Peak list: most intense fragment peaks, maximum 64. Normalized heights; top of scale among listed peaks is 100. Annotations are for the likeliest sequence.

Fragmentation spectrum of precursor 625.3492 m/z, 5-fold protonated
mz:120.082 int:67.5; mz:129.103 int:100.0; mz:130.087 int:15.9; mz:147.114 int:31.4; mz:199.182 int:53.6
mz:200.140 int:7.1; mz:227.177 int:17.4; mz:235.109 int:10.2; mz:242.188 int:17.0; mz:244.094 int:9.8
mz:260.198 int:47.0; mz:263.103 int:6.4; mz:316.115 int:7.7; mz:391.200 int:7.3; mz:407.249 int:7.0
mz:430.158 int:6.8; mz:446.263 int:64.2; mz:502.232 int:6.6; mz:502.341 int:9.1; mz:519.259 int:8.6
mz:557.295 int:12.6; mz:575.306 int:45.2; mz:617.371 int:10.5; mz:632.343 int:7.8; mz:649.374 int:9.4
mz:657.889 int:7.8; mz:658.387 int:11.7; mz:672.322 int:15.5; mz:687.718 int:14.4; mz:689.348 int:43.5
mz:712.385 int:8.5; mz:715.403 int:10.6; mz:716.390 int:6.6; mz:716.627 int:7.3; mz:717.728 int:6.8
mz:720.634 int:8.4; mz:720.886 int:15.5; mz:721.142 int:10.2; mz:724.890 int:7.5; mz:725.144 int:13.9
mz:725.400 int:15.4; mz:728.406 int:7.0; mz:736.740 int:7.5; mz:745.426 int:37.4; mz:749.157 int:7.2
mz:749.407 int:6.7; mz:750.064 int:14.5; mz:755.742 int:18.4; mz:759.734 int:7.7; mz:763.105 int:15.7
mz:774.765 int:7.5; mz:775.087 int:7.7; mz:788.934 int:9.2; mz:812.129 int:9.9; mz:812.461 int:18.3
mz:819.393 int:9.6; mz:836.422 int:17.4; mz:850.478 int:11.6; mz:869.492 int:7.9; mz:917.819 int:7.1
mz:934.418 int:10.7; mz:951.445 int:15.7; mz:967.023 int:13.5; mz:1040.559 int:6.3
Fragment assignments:
147.114 → y1 +K
260.198 → y2 +I
446.263 → y4 +GE
575.306 → y5 +E
689.348 → y6 +N
836.422 → y7 +F
951.445 → y8 +D
717.728 → y18+++
755.742 → y19+++ +N
227.177 → b2 +LL
502.341 → b4 +KF
617.371 → b5 +D
745.426 → b6 +Q
763.105 → b19+++
812.129 → b20+++ +F
129.103 → y1-H2O
130.087 → y1-NH3
242.188 → y2-H2O
557.295 → y5-H2O
672.322 → y6-NH3
819.393 → y7-NH3
934.418 → y8-NH3
728.406 → b6-NH3
199.182 → a2
200.140 → int KA
235.109 → int FD-CO
244.094 → int DQ
263.103 → int FD
316.115 → int EGE
391.200 → int KFD
430.158 → int NEGE
519.259 → int KFDQ
120.082 → Imm-F
812.461 → b20+++ M+1
Suggested sequence: LLKFDQLNIQRTQKKAFVDFNEGEIK 99%
Modified residues: none
Chemical formula: C142H228N38O41
Theoretical neutral mass: 3121.6924 Da
Intensity explained: 73%
Backbone bonds with an ion: 13 of 25
From protein: Inositol polyphosphate 5-phosphatase OCRL (OCRL, Q01968)

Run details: The sample derives from Homo sapiens. The protein sample was treated with trypsin for digestion. Fragmentation by HCD.